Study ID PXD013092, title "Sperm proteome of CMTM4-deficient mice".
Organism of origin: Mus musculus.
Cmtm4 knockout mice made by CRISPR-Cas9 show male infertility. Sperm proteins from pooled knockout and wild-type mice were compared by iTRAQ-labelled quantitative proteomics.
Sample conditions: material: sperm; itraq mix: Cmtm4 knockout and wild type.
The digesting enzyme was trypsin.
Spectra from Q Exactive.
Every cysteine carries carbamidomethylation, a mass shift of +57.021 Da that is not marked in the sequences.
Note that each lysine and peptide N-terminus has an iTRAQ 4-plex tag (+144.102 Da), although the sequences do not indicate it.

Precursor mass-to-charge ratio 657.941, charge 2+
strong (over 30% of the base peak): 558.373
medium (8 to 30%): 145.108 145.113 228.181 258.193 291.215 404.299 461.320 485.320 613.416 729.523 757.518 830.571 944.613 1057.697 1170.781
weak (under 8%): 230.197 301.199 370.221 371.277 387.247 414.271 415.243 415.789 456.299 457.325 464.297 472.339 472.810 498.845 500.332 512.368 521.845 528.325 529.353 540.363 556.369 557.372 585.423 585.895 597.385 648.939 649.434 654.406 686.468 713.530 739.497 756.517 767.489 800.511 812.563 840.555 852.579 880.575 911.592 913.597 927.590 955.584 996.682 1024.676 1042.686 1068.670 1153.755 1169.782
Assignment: LLNKPGLK
Confidence: about even
Next best: ILNKPGLK (about even)
Mass alone cannot separate the I and L versions.
Peak assignments (first sequence):
145.108 → cleaved tag
230.197 → a(1)
258.193 → b(1)
291.215 → y(1)
371.277 → b(2)
387.247 → int NK
404.299 → y(2)
415.789 → y(5)++
456.299 → b(6)++
457.325 → a(3)
461.320 → y(3)
464.297 → y(6)-NH3++
472.810 → y(6)++
485.320 → b(3)
500.332 → int LNK
529.353 → y(7)++
540.363 → y(4)-H2O
558.373 → y(4)
597.385 → int LNKP
648.939 → prec-H2O++
649.434 → prec-NH3++
729.523 → a(4)
757.518 → b(4)
830.571 → y(5)
911.592 → b(6)
927.590 → y(6)-NH3
944.613 → y(6)
996.682 → a(7)
1024.676 → b(7)
1057.697 → y(7)